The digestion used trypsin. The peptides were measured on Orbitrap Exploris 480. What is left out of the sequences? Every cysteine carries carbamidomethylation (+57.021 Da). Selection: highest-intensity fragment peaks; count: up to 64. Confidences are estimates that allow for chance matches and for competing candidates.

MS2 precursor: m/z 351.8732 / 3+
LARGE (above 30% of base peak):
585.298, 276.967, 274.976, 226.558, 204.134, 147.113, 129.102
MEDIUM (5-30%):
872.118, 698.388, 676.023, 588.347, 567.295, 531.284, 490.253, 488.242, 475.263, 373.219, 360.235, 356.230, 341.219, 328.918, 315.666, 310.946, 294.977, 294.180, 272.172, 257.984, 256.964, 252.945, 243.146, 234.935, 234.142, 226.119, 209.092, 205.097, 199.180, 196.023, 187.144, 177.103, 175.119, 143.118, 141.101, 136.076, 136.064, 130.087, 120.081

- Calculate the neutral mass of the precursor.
  A neutral mass of 1052.598 Da follows from (m/z − 1.00728) × 3.

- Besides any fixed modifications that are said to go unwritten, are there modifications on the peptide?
  No, nothing to report.

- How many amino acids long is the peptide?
  Peptide length = 9 residues.

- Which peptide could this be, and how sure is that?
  {"LNKLPDTPR": 0.99}

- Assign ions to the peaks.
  [(175.119, "y1"), (272.172, "y2"), (373.219, "y3"), (488.242, "y4"), (585.298, "y5"), (698.388, "y6"), (356.230, "b3"), (567.295, "y5-18")]